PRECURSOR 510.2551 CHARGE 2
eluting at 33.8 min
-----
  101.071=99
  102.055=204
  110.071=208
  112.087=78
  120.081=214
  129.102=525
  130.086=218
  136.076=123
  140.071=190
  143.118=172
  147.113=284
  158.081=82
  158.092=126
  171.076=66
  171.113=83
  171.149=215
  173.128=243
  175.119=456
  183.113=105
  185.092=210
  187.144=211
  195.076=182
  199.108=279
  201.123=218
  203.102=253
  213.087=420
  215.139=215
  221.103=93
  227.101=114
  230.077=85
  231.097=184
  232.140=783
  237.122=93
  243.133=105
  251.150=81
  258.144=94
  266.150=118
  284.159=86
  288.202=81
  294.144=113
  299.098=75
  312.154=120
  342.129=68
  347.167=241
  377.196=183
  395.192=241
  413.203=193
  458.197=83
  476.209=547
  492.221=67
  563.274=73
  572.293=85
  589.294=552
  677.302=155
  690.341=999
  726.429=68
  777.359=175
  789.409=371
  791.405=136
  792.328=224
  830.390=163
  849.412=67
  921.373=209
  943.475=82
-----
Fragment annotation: a1 102.055, immonium R-NH3 112.087, y1-NH3 158.092, int TV-CO 173.128, y1 175.119, int TV-H2O 183.113, int TL-CO 187.144, int TV 201.123, a2 203.102, b2-H2O 213.087, int TL 215.139, b2 231.097, y2 232.140, int LE 243.133, b3-H2O 312.154, y3 347.167, b4-H2O 413.203, y4-H2O 458.197, y4 476.209, y5 589.294, y6 690.341, y7 789.409
Candidate peptides:
- ETVTLEDGR (confidence 0.99)
Modifications: none; Theoretical neutral mass: 1018.4931 Da; Intensity explained: 52%; Cleavages seen: 7 of 8; Species: Homo sapiens; Measured neutral mass: 1018.496 Da

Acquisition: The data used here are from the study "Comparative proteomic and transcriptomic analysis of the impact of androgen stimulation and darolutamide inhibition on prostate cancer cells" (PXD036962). Taxon: Homo sapiens. Conditions of this sample: strain: VCaP; material: prostate cancer cell line. enzyme=trypsin. Fragmentation: HCD; instrument: Q Exactive Plus.